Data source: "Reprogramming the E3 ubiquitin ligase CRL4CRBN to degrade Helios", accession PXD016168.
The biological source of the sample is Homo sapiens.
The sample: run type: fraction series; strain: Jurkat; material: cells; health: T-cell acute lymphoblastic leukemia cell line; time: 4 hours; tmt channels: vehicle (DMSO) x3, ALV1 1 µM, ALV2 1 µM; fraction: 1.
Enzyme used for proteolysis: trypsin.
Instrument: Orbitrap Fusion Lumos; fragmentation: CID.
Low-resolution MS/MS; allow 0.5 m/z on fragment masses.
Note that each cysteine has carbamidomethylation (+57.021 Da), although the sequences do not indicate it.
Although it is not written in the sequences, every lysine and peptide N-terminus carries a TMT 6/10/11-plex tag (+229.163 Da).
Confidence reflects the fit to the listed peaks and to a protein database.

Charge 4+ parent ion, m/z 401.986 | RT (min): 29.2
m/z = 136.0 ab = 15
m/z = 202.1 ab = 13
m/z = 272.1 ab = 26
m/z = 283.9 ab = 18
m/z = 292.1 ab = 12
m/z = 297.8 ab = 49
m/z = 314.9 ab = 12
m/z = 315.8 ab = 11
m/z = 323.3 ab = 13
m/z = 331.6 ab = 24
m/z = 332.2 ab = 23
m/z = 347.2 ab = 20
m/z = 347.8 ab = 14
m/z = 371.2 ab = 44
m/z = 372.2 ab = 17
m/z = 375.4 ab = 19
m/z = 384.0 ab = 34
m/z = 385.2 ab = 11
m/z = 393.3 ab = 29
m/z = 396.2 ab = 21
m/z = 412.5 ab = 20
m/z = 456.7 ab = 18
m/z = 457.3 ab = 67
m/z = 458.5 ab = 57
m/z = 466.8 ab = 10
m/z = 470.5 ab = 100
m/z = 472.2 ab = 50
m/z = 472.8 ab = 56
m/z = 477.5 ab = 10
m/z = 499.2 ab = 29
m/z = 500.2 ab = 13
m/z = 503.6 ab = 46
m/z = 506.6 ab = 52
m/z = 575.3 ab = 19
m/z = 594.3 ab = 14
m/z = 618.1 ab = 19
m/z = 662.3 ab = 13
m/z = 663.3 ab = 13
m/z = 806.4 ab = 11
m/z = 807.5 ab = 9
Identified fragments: y2 +PR 272.1; y3 +V 371.2; y4 +Q 499.2; y5 +Y 662.3; y5^2 331.6; y7^2 +IH 456.7; y8^2 +V 506.6; y9^2 +H 575.3; y9^3 384.0; b2 +VQ 457.3; b3 +H 594.3; b3^2 297.8; b4^2 +V 347.2; b5 +I 806.4; b6^2 +H 472.2; b8^2 +YQ 618.1; b8^3 412.5; Imm-Y 136.0; y4 iso1 500.2
Proposed peptide: VQHVIHYQVPR
ID confidence: near certain, 99%
PTMs: only the fixed ones | Formula: C71[13C]4H118N21[15N]O17 | Calculated monoisotopic mass: 1603.9150 Da | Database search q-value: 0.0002 | Order not shown by the fragments: V1-Q2, P10-R11